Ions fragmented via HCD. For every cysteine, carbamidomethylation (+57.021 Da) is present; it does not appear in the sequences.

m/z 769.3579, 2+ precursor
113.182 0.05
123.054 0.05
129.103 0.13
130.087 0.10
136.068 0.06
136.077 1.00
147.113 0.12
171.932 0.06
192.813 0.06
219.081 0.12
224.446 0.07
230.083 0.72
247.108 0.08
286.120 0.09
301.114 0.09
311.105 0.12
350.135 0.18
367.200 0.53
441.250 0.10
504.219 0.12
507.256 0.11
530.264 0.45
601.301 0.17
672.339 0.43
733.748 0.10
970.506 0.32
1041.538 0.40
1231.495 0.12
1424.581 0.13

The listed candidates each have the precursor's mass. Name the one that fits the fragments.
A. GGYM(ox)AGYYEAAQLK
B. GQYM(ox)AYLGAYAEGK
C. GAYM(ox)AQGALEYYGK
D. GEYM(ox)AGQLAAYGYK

Answer D: GEYM(ox)AGQLAAYGYK. The b and y ions that match come to 1 for A, 1 for B, 3 for C and 8 for D.

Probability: 99%
Peaks accounted for: 136.077 imm(Y) | 367.200 y3 | 530.264 y4 | 672.339 y6 | 1041.538 y10 | 970.506 y9 | 350.135 b3 | 601.301 y5 | 129.103 y1-H2O | 311.105 int. YM(ox) | 219.081 int. M(ox)A | 147.113 y1 | 130.087 y1-NH3